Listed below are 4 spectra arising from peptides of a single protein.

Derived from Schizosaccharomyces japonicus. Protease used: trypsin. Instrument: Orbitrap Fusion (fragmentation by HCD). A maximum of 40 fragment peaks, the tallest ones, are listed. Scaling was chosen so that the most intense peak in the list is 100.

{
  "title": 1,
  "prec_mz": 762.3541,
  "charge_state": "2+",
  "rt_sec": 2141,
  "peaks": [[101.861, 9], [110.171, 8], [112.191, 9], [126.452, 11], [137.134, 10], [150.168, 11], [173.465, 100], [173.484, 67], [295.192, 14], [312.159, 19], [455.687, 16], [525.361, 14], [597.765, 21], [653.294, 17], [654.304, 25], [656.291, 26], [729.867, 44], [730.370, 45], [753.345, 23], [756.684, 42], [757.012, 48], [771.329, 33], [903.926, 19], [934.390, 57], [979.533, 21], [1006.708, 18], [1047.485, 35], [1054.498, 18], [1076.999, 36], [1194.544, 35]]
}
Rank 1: ESIFLYDHAEGDK 99%
Peak assignments: 312.159 b3-H2O, 597.765 y10 2+, 654.304 y11 2+, 656.291 y6, 753.345 prec-H2O 2+, 771.329 y7, 934.390 y8, 1047.485 y9, 1194.544 y10

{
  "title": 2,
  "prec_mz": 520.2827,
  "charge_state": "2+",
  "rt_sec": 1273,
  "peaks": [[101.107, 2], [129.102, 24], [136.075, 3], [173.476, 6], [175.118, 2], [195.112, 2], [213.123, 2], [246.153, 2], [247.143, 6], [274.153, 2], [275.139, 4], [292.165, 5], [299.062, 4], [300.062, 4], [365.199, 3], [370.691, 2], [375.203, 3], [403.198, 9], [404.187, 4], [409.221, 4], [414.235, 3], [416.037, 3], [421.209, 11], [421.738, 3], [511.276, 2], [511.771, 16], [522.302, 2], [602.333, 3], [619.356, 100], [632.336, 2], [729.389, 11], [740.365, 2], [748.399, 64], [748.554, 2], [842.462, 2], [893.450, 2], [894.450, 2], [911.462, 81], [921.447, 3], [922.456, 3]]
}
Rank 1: KYEPLYAR 99%
Peak assignments: 101.107 a1, 136.075 Y immonium, 175.118 y1, 246.153 y2, 274.153 b2-H2O, 275.139 b2-NH3, 292.165 b2, 403.198 b3-H2O, 404.187 b3-NH3, 409.221 y3, 421.209 b3, 511.276 prec-H2O 2+, 511.771 prec-NH3 2+, 522.302 y4, 602.333 y5-NH3, 619.356 y5, 748.399 y6, 893.450 y7-H2O, 894.450 y7-NH3, 911.462 y7

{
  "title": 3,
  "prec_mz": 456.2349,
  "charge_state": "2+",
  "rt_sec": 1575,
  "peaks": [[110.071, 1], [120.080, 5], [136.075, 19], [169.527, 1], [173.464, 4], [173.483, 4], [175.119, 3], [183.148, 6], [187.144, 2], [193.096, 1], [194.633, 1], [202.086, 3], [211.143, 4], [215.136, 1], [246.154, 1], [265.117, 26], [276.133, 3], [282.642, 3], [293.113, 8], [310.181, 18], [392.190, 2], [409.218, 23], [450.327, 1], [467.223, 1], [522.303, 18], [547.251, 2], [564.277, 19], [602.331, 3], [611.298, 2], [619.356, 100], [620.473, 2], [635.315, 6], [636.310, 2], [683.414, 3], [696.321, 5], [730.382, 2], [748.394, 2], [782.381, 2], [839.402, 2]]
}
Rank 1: YEPLYAR 99%
Peak assignments: 136.075 Y immonium, 175.119 y1, 183.148 internal-PL-CO, 211.143 internal-PL, 246.154 y2, 265.117 a2, 293.113 b2, 310.181 y5 2+, 392.190 y3-NH3, 409.218 y3, 522.303 y4, 602.331 y5-NH3, 619.356 y5, 730.382 y6-H2O, 748.394 y6

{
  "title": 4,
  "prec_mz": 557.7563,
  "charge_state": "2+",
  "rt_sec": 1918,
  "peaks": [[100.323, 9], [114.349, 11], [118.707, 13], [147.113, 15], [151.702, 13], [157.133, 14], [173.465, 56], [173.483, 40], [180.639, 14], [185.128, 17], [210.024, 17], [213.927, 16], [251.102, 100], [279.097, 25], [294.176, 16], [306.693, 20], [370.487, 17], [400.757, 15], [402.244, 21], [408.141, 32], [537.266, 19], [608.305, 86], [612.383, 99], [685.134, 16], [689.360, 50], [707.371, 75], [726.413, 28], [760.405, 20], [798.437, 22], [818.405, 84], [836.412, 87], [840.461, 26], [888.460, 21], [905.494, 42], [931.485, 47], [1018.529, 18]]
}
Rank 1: DYEVAENFK 99%
Peak assignments: 147.113 y1, 251.102 a2, 279.097 b2, 408.141 b3, 537.266 y4, 608.305 y5, 689.360 y6-H2O, 707.371 y6, 818.405 y7-H2O, 836.412 y7

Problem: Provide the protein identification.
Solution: Nucleosome assembly protein Nap1 (nap1, B6K249).

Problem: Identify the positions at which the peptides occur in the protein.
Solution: KYEPLYAR (103-110), YEPLYAR (104-110), ESIFLYDHAEGDK (222-234), DYEVAENFK (304-312).

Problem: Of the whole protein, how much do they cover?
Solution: Residues covered: 30; residues in the protein: 387; coverage: 8%.